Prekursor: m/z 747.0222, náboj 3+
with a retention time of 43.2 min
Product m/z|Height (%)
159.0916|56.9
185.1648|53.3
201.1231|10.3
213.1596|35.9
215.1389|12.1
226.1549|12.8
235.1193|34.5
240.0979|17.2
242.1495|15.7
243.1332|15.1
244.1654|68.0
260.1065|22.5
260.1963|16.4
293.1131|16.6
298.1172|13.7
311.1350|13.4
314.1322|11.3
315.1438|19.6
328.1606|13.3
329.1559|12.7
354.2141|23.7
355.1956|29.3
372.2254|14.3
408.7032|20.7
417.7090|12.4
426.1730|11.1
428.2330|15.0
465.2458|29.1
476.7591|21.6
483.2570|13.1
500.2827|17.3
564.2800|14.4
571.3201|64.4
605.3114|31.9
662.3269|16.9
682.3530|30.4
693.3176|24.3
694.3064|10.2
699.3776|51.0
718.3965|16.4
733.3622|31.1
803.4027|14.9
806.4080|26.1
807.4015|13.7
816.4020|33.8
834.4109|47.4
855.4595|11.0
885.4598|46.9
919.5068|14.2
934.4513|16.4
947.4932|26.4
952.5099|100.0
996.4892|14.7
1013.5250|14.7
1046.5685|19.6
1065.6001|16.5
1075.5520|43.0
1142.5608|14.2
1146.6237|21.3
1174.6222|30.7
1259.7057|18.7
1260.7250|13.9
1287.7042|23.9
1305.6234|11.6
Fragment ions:
W immonium: 159.0916
a2: 185.1648
b2: 213.1596
y2-18: 226.1549
y2: 244.1654
int. QAQ: 328.1606
y3-18: 354.2141
y3-17: 355.1956
y3: 372.2254
y4-17: 483.2570
y4: 500.2827
y5: 571.3201
y6-17: 682.3530
y6: 699.3776
b7: 803.4027
y7: 885.4598
y8-17: 996.4892
y8: 1013.5250
y9: 1142.5608
y10: 1305.6234
Candidate sequences:
1. VLETTMQMYEQWQAQQPK - high
Mods: none
Theoretical neutral mass: 2238.0449 Da
Explained intensity: 38%
Bonds covered: 11 of 17
Measured neutral mass: 2238.045 Da
Residues whose order the peaks leave open: V1-L2, E3-Q7, P17-K18
Probably mixed in: RGDYLGATIQVIPHITDEIK [z=3] - y2 260.1963, b3 329.1559, y5 605.3114, b6 662.3269, y6 718.3965, b7 733.3622, b8 834.4109, y7 855.4595, b9 947.4932, y8 952.5099, y9 1065.6001, b10 1075.5520, b11 1174.6222, b12 1287.7042

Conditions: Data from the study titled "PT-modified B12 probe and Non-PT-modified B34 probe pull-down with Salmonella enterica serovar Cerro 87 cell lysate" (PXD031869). The sample was prepared from Salmonella enterica subsp. enterica serovar Cerro. Recorded for this sample: strain: Cerro 87; material: cell lysate pull-down; medium: LB; treatment: PT-modified DNA probe B12 pull-down. Proteolysis: trypsin. MS instrument: Q Exactive.